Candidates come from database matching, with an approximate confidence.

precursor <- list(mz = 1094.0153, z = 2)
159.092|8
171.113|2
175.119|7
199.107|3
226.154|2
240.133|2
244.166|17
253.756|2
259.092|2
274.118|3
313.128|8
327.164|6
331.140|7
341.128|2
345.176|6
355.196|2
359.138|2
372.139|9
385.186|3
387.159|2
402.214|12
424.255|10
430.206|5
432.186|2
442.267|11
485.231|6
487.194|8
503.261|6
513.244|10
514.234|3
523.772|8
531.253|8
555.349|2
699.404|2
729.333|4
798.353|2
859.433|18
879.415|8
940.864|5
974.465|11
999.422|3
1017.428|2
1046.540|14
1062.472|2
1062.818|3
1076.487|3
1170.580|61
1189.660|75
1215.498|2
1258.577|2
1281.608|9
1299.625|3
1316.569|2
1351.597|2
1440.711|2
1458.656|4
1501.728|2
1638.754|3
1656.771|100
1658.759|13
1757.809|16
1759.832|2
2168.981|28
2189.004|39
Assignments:
mz,ion
244.166,y2
442.267,y4
555.349,y5
699.404,y7
859.433,y8
974.465,y9
1170.580,y11
1458.656,y13
1656.771,y15
1757.809,y16
879.415,y16(2+)
274.118,b2
331.140,b3
430.206,b4
531.253,b5
1017.428,b9
226.154,y2-H2O
424.255,y4-H2O
1281.608,y12-NH3
1638.754,y15-H2O
313.128,b3-H2O
513.244,b5-H2O
999.422,b9-H2O
402.214,a4
503.261,a5
171.113,TP-CO internal
199.107,TP internal
341.128,PTC[Carbamidomethyl]-H2O internal
345.176,SGVT internal
355.196,GVTP internal
359.138,PTC[Carbamidomethyl] internal
487.194,PTC[Carbamidomethyl]Q internal
159.092,immonium W
Likeliest peptide: WSGVTPTC[Carbamidomethyl]QPVDC[Carbamidomethyl]GSLPTPK [very strong]
Mods: carbamidomethylation on C8 and carbamidomethylation on C13
Chemical formula: C94H147N25O31S2
Monoisotopic mass: 2186.0136 Da
Explained intensity: 59%
Backbone bonds with an ion: 12 of 19
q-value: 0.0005
Source protein: Sushi domain-containing protein (NEMVEDRAFT_v1g98279, A7RZ29)
Position in protein: 201-220
Neutral mass: 2186.016 Da

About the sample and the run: The sample comes from Nematostella vectensis. Enzyme used for proteolysis: trypsin. Mass spectrometer used: Q Exactive. The software merged each recognised isotope cluster into one peak at charge 1.